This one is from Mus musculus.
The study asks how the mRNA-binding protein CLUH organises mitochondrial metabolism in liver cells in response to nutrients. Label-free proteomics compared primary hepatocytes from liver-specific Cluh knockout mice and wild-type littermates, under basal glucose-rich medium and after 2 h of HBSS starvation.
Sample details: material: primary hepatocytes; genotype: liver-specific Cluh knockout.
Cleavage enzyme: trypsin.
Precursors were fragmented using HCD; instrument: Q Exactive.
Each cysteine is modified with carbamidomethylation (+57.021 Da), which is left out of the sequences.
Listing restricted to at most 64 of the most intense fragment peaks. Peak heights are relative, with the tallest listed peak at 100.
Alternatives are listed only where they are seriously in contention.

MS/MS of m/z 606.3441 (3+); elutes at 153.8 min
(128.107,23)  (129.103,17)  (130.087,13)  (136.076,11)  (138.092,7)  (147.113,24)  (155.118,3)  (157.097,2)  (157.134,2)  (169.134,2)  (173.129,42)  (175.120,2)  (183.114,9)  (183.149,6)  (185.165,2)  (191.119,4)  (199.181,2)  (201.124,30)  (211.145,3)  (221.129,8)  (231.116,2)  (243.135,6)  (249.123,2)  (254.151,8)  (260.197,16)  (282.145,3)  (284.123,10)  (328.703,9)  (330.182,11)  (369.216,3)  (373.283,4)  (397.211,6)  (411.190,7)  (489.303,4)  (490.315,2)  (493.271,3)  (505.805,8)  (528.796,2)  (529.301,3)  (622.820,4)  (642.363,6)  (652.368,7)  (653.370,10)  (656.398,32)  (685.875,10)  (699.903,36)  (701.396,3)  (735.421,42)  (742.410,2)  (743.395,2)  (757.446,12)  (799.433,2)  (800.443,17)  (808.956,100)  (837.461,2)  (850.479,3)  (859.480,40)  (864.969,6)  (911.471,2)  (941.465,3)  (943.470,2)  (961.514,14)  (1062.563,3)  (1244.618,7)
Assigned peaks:
y1	147.113
y2	260.197
y3	373.283
y6	656.398
y6++	328.703
y7	757.446
y13++	699.903
y14++	735.421
y15++	808.956
y16++	859.480
b2	201.124
b9	961.514
y1-H2O	129.103
y1-NH3	130.087
y15-NH3++	800.443
y16-H2O++	850.479
b2-H2O	183.114
b3-H2O	330.182
a2	173.129
TF-CO internal	221.129
EL internal	243.135
TF internal	249.123
PGE internal	284.123
PGEL internal	397.211
Hits:
1. VTFAGLRDTVTPGELLK (confidence 0.99)
Elemental formula: C82H137N21O25; Bonds covered: 10 of 16; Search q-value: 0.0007; Protein: Epiplakin (Eppk1, Q8R0W0); Position in protein: 566-582; Species: Mus musculus